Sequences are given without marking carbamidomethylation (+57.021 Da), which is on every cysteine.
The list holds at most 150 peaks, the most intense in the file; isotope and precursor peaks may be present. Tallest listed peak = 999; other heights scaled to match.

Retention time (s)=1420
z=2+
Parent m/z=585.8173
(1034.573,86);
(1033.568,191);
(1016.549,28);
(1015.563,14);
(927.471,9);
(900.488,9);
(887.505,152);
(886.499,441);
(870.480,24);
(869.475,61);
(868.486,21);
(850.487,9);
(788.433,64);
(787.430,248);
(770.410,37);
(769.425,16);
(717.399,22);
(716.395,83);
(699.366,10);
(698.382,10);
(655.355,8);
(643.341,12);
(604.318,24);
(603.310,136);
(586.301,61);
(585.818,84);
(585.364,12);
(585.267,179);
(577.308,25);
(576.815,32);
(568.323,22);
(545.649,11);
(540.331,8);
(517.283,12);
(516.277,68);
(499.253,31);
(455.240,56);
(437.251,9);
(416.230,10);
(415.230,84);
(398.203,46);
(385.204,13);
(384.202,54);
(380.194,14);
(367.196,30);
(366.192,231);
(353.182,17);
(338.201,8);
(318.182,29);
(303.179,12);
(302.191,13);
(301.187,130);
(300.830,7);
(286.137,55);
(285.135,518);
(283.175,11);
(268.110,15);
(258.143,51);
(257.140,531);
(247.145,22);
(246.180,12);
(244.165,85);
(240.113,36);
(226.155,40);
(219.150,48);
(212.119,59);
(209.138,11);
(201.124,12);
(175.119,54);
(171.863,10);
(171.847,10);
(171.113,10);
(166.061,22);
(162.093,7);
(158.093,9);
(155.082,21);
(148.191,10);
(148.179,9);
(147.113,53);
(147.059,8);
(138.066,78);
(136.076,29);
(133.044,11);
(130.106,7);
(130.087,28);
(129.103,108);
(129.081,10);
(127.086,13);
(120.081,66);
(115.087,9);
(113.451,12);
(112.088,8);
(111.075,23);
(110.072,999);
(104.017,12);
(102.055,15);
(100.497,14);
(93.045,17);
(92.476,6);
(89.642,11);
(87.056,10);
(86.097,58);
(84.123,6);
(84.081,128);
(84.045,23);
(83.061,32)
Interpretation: HFVALSTNGPK
Estimated confidence: 0.99
Runners-up: none in contention
Modified residues: none; Theoretical neutral mass: 1169.6193 Da; Mass error: +0.6 ppm; Share of listed intensity explained: 86%; Backbone bonds with an ion: 10 of 10; Source protein: Glucose-6-phosphate isomerase (M513_06373, A0A085M671); Residues: 392-402; Taxon: Trichuris suis; Measured neutral mass: 1169.620 Da; Order not fixed by the main ion series: none
Peak labels:
m/z 110.07: immonium H
m/z 257.14: a2
m/z 285.14: b2
m/z 886.50: y9
m/z 787.43: y8
m/z 366.19: b3-H2O
m/z 1033.57: y10
m/z 887.51: y9 M+1
m/z 603.31: y6
m/z 301.19: y3
m/z 84.08: immonium K-NH3
m/z 129.10: y1-H2O
m/z 1034.57: y10 M+1
m/z 244.17: y2
m/z 415.23: y4
m/z 585.82: parent++
m/z 716.40: y7
m/z 516.28: y5
m/z 120.08: immonium F
m/z 788.43: y8 M+1
m/z 869.48: y9-NH3
m/z 86.10: immonium L/I
m/z 455.24: b4
m/z 286.14: b2 M+1
m/z 384.20: b3
m/z 147.11: y1
m/z 258.14: a2 M+1
m/z 219.15: internal-FV-CO
m/z 398.20: y4-NH3
m/z 226.16: y2-H2O
m/z 770.41: y8-NH3
m/z 576.82: parent-H2O++
m/z 499.25: y5-NH3
m/z 367.20: b3-H2O M+1
m/z 318.18: internal-FVA
m/z 1016.55: y10-NH3
m/z 130.09: y1-NH3
m/z 577.31: parent-NH3++
m/z 604.32: y6 M+1
m/z 870.48: y9-NH3 M+1
m/z 111.08: immonium H M+1
m/z 717.40: y7 M+1
m/z 247.15: internal-FV
m/z 568.32: b5
m/z 868.49: y9-H2O
m/z 155.08: internal-GP
m/z 769.43: y8-H2O
m/z 1015.56: y10-H2O
m/z 302.19: y3 M+1
m/z 385.20: b3 M+1
m/z 127.09: internal-GP-CO
m/z 517.28: y5 M+1
m/z 201.12: internal-LS
m/z 283.18: y3-H2O
m/z 699.37: y7-NH3
m/z 416.23: y4 M+1
m/z 87.06: immonium N
m/z 171.11: internal-VA
m/z 698.38: y7-H2O
m/z 927.47: b9
m/z 540.33: a5
m/z 655.36: b6
m/z 130.11: y1-H2O M+1

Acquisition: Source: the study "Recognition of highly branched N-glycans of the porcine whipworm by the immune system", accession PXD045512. The sample originates from Trichuris suis. SDS-PAGE band excised, reduced, alkylated, in-gel trypsin digestion; nano-LC on Acclaim PepMap C18 (25 cm) with acetonitrile/formic acid gradient; Q Exactive HF Orbitrap, positive mode, top-10 HCD data-dependent acquisition. Enzyme: trypsin.